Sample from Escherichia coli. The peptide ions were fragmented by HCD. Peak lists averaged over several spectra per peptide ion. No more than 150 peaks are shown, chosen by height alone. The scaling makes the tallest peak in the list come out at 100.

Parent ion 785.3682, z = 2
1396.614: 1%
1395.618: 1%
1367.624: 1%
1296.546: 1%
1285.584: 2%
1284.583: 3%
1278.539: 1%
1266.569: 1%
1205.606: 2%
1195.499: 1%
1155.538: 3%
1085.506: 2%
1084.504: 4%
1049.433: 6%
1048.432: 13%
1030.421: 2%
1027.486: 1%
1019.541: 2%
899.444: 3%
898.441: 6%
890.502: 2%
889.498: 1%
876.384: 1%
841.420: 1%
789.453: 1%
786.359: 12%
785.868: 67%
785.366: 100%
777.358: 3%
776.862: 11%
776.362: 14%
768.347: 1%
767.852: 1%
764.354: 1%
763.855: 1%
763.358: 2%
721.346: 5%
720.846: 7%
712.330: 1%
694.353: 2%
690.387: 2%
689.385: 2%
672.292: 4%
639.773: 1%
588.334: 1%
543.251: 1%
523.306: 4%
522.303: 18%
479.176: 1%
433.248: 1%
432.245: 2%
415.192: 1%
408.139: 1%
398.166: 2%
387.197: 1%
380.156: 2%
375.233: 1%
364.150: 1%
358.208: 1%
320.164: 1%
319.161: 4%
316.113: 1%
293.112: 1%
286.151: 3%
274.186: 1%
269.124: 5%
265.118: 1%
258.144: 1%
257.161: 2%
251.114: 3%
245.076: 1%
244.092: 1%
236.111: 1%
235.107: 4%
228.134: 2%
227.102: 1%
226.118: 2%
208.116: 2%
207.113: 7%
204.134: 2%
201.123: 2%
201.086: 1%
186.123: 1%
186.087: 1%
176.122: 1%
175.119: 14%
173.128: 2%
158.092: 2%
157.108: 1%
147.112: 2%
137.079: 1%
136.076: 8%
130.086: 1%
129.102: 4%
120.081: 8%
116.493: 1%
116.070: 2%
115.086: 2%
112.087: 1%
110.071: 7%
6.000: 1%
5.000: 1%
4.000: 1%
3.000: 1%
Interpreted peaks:
- 175.119: y1
- 274.186: y2
- 375.233: y3
- 522.303: y4
- 694.353: y6
- 841.420: y7
- 898.441: y8
- 1027.486: y9
- 1084.504: y10
- 1155.538: y11
- 1284.583: y12
- 720.846: y13(2+)
- 286.151: b2
- 415.192: b3
- 543.251: b5
- 672.292: b6
- 876.384: b8
- 1048.432: b10
- 1195.499: b11
- 1296.546: b12
- 1395.618: b13
- 157.108: y1-H2O
- 158.092: y1-NH3
- 257.161: y2-NH3
- 358.208: y3-NH3
- 1266.569: y12-H2O
- 712.330: y13-NH3(2+)
- 269.124: b2-NH3
- 398.166: b3-NH3
- 1030.421: b10-H2O
- 1278.539: b12-H2O
- 639.773: b12-H2O(2+)
- 387.197: a3
- 1367.624: a13
- 776.362: precursor-H2O(2+)
- 785.366: precursor(2+)
- 173.128: internal TV-CO
- 201.086: internal EA
- 201.123: internal TV
- 244.092: internal GEG
- 364.150: internal DFT
- 112.087: imm R-NH3
- 120.081: imm F
- 176.122: y1+i
- 523.306: y4+i
- 721.346: y13(2+)+i
- 776.862: precursor-H2O(2+)+i
- 777.358: precursor-H2O(2+)+2i
- 785.868: precursor(2+)+i
- 786.359: precursor(2+)+2i
- 899.444: y8+i
- 1049.433: b10+i
- 1085.506: y10+i
- 1285.584: y12+i
- 1396.614: b13+i
Sequence: EREAGEGFGDFTVR
Reliability: near certain
Modifications: none | Calculated monoisotopic mass: 1568.7219 Da | Explained intensity: 81% | Protein: Sulfite reductase [NADPH] hemoprotein beta-component (cysI, P17846) | Position in protein: 541-554 | Organism: Escherichia coli | Stretches of unproven order: G9-D10